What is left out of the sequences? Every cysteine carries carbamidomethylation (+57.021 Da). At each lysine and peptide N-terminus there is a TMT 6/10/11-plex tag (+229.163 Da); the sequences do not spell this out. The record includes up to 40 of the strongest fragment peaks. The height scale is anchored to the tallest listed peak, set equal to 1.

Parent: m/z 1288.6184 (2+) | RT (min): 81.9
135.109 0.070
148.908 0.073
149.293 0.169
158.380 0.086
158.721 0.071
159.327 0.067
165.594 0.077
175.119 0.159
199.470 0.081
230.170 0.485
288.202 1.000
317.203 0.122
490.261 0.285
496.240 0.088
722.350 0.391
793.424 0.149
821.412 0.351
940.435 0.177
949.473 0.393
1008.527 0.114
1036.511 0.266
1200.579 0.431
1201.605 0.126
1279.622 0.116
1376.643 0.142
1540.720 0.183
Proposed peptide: SSSGSSVQSPQDFLSFTDSDLR
Probability correct: 0.90
Chemical formula: C106[13C]4H171N28[15N]O42; Calculated mass: 2575.2241 Da; Error: -0.7 ppm; Share of listed intensity explained: 82%; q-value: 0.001; Order not fixed by the main ion series: S2-S6, P10-D12, F13-L14, S15-D18, S19-D20
Assignments: y1 (175.119) | y2 (288.202) | y4 (490.261) | y8 (940.435) | y10 (1200.579) | y13 (1540.720) | b1 (317.203) | b6 (722.350) | b7 (821.412) | b8 (949.473) | b9 (1036.511) | b12 (1376.643) | a7 (793.424) | precursor-H2O++ (1279.622) | whole tag (230.170)

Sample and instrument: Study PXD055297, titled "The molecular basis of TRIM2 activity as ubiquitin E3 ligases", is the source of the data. The study's record names Homo sapiens and Mus musculus. Sample conditions: method: TMT isobaric labelling, high pH reversed-phase fractionation, nanoLC-MS/MS DDA; fraction: fraction 10. Proteolysis was carried out with trypsin. Fragmentation | HCD.